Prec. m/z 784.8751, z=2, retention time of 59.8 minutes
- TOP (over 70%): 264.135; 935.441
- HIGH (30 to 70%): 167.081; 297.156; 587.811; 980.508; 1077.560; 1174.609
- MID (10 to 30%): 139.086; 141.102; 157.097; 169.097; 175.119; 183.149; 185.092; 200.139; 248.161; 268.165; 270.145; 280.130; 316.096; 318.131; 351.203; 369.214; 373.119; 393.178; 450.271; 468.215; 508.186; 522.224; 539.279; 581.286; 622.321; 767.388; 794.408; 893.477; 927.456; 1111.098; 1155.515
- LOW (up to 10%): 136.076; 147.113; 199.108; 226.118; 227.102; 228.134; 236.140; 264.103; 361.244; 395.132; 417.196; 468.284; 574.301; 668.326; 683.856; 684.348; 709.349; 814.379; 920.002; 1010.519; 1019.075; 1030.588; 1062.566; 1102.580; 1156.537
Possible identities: {"NLS[+79.9663]PPSVSSQMITK": "99%"}
Molecular formula: C63H110N17O25PS | Monoisotopic mass: 1567.7317 Da | Explained intensity: 33% | Cleavages seen: 9 of 13 | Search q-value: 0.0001 | Organism: Mus musculus | Neutral mass: 1567.736 Da | Residues the ladder does not order: N1-L2, S8-M11
Explained peaks: 587.81 y11++, 1174.61 y11, 1077.56 y10, 297.16 b3-H3PO4, 980.51 y9, 622.32 y12-H3PO4++, 248.16 y2, 794.41 y7, 539.28 y10++, 893.48 y8, 200.14 a2, 228.13 b2, 361.24 y3, 395.13 b3, 147.11 y1

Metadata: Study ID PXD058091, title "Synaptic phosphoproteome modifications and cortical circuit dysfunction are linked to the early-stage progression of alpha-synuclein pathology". Organism of origin: Mus musculus. Conditions of this sample: strain: C57; material: sensorimotor cortex homogenate; treatment: alpha-synuclein preformed fibrils; time: 3 months post-injection; extract: phosphopeptide enrichment (PolyMAC). Digested with trypsin. Data were collected with HCD fragmentation on Orbitrap Fusion Lumos.